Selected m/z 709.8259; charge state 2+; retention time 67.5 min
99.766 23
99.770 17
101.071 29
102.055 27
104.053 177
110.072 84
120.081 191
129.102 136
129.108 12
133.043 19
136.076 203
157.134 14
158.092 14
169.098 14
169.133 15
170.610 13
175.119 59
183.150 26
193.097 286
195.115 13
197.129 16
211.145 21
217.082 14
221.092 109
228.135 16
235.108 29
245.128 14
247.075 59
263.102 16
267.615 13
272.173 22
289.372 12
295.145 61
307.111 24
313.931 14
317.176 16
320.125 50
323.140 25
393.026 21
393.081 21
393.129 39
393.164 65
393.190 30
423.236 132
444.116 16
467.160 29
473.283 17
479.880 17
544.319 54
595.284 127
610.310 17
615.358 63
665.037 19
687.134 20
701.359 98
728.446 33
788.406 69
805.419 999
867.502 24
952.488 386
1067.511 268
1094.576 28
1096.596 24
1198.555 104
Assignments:
104.053  Imm-M
120.081  Imm-F
136.076  Imm-Y
158.092  y1-NH3
175.119  y1
183.150  internal PL-CO
193.097  a2
211.145  internal PL
217.082  internal DT
221.092  b2
235.108  internal DF-CO
245.128  internal FP
247.075  internal MD
263.102  internal DF
423.236  y3
467.160  b4
595.284  y5
805.419  y7
952.488  y8
1067.511  y9
1198.555  y10
Possible identities: {"GYMDFPLGDTFR": "99%"}
Modifications: none
Error: +2.5 ppm
Intensity explained: 71%
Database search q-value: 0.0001
Protein match: cystathionine beta-synthase (G4LXX5)
Residues: 362-373
Taxon: Schistosoma mansoni
Precursor neutral mass: 1417.637 Da

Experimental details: The analysed material came from Schistosoma mansoni. Sample details: material: esophageal fragment; time: adult, 45 days after mouse infection. Digestion enzyme: trypsin.